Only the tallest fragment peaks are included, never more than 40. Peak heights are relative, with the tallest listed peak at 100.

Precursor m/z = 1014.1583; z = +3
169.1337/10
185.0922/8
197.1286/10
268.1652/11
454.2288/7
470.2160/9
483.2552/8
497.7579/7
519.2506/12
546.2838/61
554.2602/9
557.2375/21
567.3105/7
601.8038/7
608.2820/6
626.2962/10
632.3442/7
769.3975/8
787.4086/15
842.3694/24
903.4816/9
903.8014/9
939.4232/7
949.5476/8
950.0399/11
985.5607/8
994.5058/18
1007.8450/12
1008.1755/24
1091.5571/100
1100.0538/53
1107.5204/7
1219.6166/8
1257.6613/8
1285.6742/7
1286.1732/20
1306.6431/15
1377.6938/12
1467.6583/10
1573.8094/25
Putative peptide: SPTPALC(cam)DPPAC(cam)SLPVASQPPQHLSEAGR [near certain, 98%]
Mods: carbamidomethylation on C7 and carbamidomethylation on C12
Chemical formula: C129H206N38O43S2
Calculated monoisotopic mass: 3039.4542 Da
Precursor mass error: -0.4 ppm
Cleavages seen: 15 of 28
Measured neutral mass: 3039.453 Da
Order not fixed by the main ion series: S1-P2, T3-A5, C7-D8, P10-A11, C12-L14, P15-V16, P21-Q22, S25-R29
What each peak is:
ion	m/z
int(PV-CO)	169.1337
b2	185.0922
int(PV)	197.1286
int(PVA)	268.1652
b5	454.2288
int(PVASQ)	483.2552
y9++	497.7579
y5	519.2506
y10++	546.2838
int(PALC(cam)D)	557.2375
b6	567.3105
y11-NH3++	601.8038
int(PPAC(cam)SL)	626.2962
y6	632.3442
y7	769.3975
y15++	787.4086
b8	842.3694
b9	939.4232
y9	994.5058
y10	1091.5571
y21++	1100.0538
b11	1107.5204
y11	1219.6166
y12	1306.6431
y13	1377.6938
b14	1467.6583
y15	1573.8094

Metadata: The sample: run type: standard. The fragmentation method was HCD. The sample consists of synthetic peptides.